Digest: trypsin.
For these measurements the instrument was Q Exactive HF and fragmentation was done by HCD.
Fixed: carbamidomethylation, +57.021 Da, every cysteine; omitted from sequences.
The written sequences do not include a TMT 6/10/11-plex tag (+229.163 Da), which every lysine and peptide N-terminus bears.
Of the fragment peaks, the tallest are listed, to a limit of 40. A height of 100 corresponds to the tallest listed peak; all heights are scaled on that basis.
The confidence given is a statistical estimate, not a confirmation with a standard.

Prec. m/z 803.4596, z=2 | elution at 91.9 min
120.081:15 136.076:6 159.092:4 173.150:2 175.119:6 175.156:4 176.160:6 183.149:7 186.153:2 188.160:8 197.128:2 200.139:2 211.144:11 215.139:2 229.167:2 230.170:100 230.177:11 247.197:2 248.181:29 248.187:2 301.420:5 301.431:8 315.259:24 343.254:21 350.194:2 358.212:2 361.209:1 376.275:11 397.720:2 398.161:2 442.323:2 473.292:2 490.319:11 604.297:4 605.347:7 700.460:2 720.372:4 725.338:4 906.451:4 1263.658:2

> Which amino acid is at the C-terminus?
K, lysine.

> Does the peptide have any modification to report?
Yes, it carries deamidation on N6.

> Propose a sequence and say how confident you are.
{"LPLFWN(deam)DNK": 0.99}

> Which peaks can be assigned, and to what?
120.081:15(Imm-F) 136.076:6(?) 159.092:4(Imm-W) 173.150:2(?) 175.119:6(?) 175.156:4(?) 176.160:6(?) 183.149:7(?) 186.153:2(?) 188.160:8(?) 197.128:2(?) 200.139:2(?) 211.144:11(?) 215.139:2(?) 229.167:2(?) 230.170:100(intact tag) 230.177:11(?) 247.197:2(?) 248.181:29(?) 248.187:2(?) 301.420:5(?) 301.431:8(?) 315.259:24(a1) 343.254:21(b1) 350.194:2(?) 358.212:2(internal PLF) 361.209:1(?) 376.275:11(y1) 397.720:2(?) 398.161:2(?) 442.323:2(?) 473.292:2(y2-NH3) 490.319:11(y2) 604.297:4(?) 605.347:7(y3) 700.460:2(b4) 720.372:4(y4) 725.338:4(?) 906.451:4(y5) 1263.658:2(y8)